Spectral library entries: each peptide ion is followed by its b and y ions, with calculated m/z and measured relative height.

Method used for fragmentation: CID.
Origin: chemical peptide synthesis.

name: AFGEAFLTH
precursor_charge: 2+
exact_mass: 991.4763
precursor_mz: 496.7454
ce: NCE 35
mz: [156.077, 219.113, 257.124, 276.134, 370.208, 387.693, 405.177, 461.227, 476.214, 517.277, 588.314, 623.282, 717.357, 736.366, 774.378, 837.414]
intensity: [1, 25, 5, 5, 12, 5, 15, 15, 12, 23, 36, 10, 11, 4, 100, 2]
assignment: ["y1", "b2", "y2", "b3", "y3", "y7^2", "b4", "y8^2", "b5", "y4", "y5", "b6", "y6", "b7", "y7", "b8"]

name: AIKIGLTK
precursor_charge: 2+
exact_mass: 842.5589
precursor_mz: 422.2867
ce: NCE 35
mz: [147.113, 185.128, 213.657, 242.168, 248.160, 313.223, 330.226, 361.245, 386.768, 426.307, 483.329, 531.350, 596.413, 659.445, 697.461, 772.529]
intensity: [6, 13, 3, 3, 11, 4, 66, 3, 21, 5, 1, 70, 5, 100, 7, 1]
assignment: ["y1", "b2", "b4^2", "b5^2", "y2", "b3", "y6^2", "y3", "y7^2", "b4", "b5", "y5", "b6", "y6", "b7", "y7"]

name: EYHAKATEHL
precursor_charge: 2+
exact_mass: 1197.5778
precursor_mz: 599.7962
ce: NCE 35
mz: [269.161, 350.674, 398.203, 430.172, 453.743, 499.251, 501.209, 534.249, 535.275, 570.288, 698.383, 700.341, 769.420, 801.389, 906.479, 930.432]
intensity: [14, 5, 20, 20, 93, 11, 16, 100, 52, 23, 27, 2, 32, 7, 7, 7]
assignment: ["y2", "b6^2", "y3", "b3", "y8^2", "y4", "b4", "b9^2", "y9^2", "y5", "y6", "b6", "y7", "b7", "y8", "b8"]